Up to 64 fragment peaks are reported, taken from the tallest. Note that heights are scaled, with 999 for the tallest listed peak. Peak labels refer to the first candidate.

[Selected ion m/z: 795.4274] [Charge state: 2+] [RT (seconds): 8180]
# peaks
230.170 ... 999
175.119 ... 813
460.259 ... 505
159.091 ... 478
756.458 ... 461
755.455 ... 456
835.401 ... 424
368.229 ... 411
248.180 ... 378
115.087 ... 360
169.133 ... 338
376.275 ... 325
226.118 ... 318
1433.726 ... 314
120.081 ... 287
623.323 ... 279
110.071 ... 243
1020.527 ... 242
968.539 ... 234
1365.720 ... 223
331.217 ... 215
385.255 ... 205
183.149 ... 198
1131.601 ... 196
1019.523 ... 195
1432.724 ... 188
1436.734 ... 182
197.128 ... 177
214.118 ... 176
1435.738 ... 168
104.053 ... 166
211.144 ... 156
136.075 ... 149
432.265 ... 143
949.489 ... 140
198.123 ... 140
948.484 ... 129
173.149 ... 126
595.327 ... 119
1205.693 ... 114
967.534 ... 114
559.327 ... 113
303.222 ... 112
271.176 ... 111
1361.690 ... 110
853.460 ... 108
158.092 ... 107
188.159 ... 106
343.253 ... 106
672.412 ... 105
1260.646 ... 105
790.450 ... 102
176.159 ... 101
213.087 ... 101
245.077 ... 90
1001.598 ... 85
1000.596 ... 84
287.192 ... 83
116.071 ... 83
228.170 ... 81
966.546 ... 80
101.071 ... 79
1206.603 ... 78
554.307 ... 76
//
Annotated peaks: 175.119 -> y1 +R; 385.255 -> y3 +PL; 755.455 -> y6 +IAW; 967.534 -> y8 +PD; 331.217 -> b1 +(tmt)-T; 460.259 -> b2 +E; 623.323 -> b3 +Y; 835.401 -> b5 +PD; 948.484 -> b6 +I; 1019.523 -> b7 +A; 158.092 -> y1-17; 271.176 -> y2-17; 368.229 -> y3-17; 554.307 -> y4-17; 853.460 -> y7-17; 303.222 -> a1; 432.265 -> a2; 595.327 -> a3; 136.075 -> imm Y; 159.091 -> imm W; 230.170 -> intact tag; 949.489 -> b6 iso1; 1020.527 -> b7 iso1
Putative peptide: (tmt)-TEYPDIAWPLR, probability 0.99
Mods: a TMT 6/10/11-plex tag on the N-terminus
Precursor error: -3.1 ppm
Matched intensity: 48%
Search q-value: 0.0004
Taxon: Mus musculus
Neutral mass: 1588.840 Da

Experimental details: The sample comes from Mus musculus. Sample conditions: material: primary lung fibroblasts; tmt channels: control, hypoosmotic, hyperosmotic, low temperature, high temperature (duplicates) mixed in one run. Proteins were subjected to digestion with trypsin. How were the spectra acquired? On Q Exactive, using HCD.